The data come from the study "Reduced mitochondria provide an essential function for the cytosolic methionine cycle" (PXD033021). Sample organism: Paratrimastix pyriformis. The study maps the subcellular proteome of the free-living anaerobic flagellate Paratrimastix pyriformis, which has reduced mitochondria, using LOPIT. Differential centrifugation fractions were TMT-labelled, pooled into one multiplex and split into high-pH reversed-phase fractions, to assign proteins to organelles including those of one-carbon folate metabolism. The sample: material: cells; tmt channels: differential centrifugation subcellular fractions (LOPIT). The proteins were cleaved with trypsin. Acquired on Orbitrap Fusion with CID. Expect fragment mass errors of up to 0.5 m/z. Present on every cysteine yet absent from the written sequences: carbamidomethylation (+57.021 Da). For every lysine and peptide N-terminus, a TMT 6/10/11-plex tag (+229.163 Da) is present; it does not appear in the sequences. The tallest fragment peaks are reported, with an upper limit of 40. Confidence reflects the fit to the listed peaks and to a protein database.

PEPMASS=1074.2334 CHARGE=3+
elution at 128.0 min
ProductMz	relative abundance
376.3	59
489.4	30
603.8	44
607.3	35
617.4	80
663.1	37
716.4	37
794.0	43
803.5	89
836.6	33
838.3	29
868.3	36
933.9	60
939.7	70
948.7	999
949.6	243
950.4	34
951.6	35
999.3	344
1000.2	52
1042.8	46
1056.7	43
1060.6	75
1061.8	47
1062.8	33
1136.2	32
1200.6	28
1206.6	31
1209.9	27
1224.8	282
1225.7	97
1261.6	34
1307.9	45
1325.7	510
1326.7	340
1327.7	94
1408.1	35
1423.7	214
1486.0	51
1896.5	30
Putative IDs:
- VDYIACSSVTPPDTPTGAVGEASVQLK | 0.90
Mass error: +1.4 ppm
Bond coverage: 12 of 26
Measured neutral mass: 3219.678 Da
Annotation:
m/z 376.3: y1
m/z 489.4: y2
m/z 617.4: y3
m/z 716.4: y4
m/z 803.5: y5
m/z 1060.6: y8
m/z 1486.0: y13
m/z 794.0: y14(2+)
m/z 948.7: y17(2+)
m/z 999.3: y18(2+)
m/z 1307.9: y24(2+)
m/z 607.3: b3
m/z 951.6: b6
m/z 1224.8: b9
m/z 1325.7: b10
m/z 1209.9: b22(2+)
m/z 939.7: y17-18(2+)
m/z 1200.6: b22-18(2+)
m/z 1225.7: b9 M+1
m/z 1326.7: b10 M+1